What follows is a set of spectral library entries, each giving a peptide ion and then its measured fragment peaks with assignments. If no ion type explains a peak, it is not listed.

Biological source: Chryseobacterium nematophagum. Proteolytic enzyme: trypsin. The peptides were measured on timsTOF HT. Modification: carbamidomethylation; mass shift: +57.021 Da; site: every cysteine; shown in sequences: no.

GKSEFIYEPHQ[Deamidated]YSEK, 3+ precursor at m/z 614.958
364.151 247 int(SEF)
445.210 107 y7^2+
526.251 172 y4
549.271 74 b5
634.358 68 a6
647.806 73 y10^2+
655.292 294 y5
662.353 267 b6
712.334 73 y11-H2O^2+
743.298 168 int(PHQ[Deamidated]YSE)
792.351 244 y6
825.413 100 b7
871.397 129 y7-H2O
889.406 999 y7
954.454 99 b8
1000.438 90 y8-H2O
1018.449 102 y8
1181.510 390 y9
1294.595 87 y10
1317.620 86 b11
1441.663 395 y11
1639.722 69 y13-H2O
Confidence: 0.99

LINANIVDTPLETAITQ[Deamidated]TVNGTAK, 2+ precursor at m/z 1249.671
376.216 112 y4
412.251 119 b4
526.302 318 b5
572.312 93 y6-NH3
589.333 225 y6
639.384 803 b6
690.371 189 y7
721.421 248 b7-NH3
738.449 798 b7
819.408 106 y8
823.430 124 y16^2+
853.480 624 b8
920.467 718 y9
937.493 162 b9-NH3
954.526 999 b9
1033.547 105 y10
1293.687 113 b12
2272.181 384 y22
Confidence: 0.95